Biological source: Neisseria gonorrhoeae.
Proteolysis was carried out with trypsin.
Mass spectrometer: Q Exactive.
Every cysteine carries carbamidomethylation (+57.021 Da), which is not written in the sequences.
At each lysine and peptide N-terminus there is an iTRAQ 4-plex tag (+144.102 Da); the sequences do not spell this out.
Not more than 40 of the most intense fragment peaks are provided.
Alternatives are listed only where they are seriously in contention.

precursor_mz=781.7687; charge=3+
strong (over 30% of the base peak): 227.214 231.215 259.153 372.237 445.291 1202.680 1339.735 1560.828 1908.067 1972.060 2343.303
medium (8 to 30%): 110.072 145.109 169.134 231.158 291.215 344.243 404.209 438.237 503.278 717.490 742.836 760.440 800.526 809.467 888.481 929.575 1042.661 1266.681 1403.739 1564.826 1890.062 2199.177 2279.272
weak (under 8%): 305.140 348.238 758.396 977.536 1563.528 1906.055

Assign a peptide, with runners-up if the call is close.
1) NIPVGTTIHCIEM(ox)KPGK (confidence 0.99)

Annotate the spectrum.
y15-CH4SO+ at 1908.067, b1+ at 259.153, y15+ at 1972.060, y3+ at 445.291, y9-CH4SO+ at 1339.735, b2+ at 372.237, precursor+ at 2343.303, y8-CH4SO+ at 1202.680, tag ion at 145.109, y9+ at 1403.739, immonium H at 110.072, y5-CH4SO+ at 800.526, precursor-CH4SO+++ at 760.440, a2+ at 344.243, y4+ at 717.490, y1+ at 291.215, a1+ at 231.158, b7-H2O+ at 809.467, y13++ at 888.481, y8+ at 1266.681, y2+ at 348.238, y15-H2O++ at 977.536